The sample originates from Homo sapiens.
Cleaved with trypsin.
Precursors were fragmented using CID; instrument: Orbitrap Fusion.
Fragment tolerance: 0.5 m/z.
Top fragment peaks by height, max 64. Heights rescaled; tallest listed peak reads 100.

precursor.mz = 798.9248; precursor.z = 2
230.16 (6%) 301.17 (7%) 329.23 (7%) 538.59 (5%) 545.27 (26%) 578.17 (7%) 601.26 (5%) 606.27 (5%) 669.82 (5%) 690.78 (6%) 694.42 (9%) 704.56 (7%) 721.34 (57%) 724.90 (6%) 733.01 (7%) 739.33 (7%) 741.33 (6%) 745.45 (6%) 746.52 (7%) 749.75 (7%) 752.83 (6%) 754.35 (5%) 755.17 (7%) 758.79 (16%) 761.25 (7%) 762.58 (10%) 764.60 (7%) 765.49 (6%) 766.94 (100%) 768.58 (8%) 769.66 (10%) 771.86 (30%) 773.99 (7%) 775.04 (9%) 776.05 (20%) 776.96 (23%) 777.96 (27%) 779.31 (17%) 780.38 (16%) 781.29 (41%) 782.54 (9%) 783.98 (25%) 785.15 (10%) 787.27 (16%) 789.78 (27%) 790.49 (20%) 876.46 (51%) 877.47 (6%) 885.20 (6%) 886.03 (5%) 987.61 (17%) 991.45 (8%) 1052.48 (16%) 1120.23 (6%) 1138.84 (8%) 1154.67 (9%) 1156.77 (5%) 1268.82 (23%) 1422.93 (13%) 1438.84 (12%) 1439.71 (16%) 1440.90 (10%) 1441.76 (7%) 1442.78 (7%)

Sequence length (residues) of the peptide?
Residue count: 11.

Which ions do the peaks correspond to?
545.27 [y(4)]; 876.46 [y(7)]; 991.45 [y(8)]; 1154.67 [y(9)]; 329.23 [b(1)]; 606.27 [b(3)]; 721.34 [b(4)]; 1052.48 [b(7)]; 301.17 [a(1)]; 789.78 [parent-H2O++]; 877.47 [y(7) M+1]

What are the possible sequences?
[TMT6plex]-VNYDTTESK[Acetyl]LR (99%)